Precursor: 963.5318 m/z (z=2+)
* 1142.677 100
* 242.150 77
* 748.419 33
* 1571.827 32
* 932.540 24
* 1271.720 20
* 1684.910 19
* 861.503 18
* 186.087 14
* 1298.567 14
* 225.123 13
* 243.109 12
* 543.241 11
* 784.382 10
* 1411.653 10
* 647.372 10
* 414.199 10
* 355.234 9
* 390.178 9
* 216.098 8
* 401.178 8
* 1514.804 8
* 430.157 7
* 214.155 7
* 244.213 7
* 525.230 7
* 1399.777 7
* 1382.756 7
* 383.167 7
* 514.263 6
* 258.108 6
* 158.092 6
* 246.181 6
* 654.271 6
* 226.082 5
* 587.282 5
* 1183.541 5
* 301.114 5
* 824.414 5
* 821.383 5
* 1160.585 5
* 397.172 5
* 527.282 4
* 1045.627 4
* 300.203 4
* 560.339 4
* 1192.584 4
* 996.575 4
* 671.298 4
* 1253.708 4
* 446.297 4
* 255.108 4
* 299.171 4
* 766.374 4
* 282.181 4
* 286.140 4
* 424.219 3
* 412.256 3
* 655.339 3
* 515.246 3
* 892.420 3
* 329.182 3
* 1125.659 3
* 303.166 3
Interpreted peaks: y2 +VK 246.181; y4 +SI 446.297; y5 +N 560.339; y6 +S 647.372; y7 +T 748.419; y8 +I 861.503; y9 +A 932.540; y10 +I 1045.627; y11 +P 1142.677; y12 +E 1271.720; y13 +Q 1399.777; y14 +D 1514.804; y15 +G 1571.827; y16 +I 1684.910; b2 +IQ 242.150; b3 +I 355.234; b4 +G 412.256; b5 +D 527.282; b6 +Q 655.339; b7 +E 784.382; y11-NH3 1125.659; y12-H2O 1253.708; y13-NH3 1382.756; b2-NH3 225.123; b7-H2O 766.374; a2 214.155; int(QE) 258.108; int(PIA) 282.181; int(IGD) 286.140; int(QIG) 299.171; int(GDQ) 301.114; int(QIGD) 414.199; int(GDQE) 430.157
Call: IQIGDQEPIAITSNSIVK, probability 99%
Modified residues: none; Molecular formula: C84H144N22O29; Monoisotopic mass: 1925.0470 Da; Matched intensity: 71%; Bonds covered: 14 of 17; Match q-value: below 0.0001; Source protein: 60S ribosomal protein L7, putative (EHI_141990, C4LW44); Observed mass: 1925.049 Da; Residues whose order the peaks leave open: I1-Q2, S15-I16, V17-K18

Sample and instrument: The origin of the sample is Entamoeba histolytica HM-1:IMSS. Conditions of this sample: strain: HM-1:IMSS; material: trophozoites; genotype: empty vector (pEhEx-HA mock); treatment: DSP crosslinking; medium: BIS medium; extract: anti-HA co-immunoprecipitation eluate. Protease for the digest: trypsin. Analysis was carried out on Orbitrap Fusion Lumos.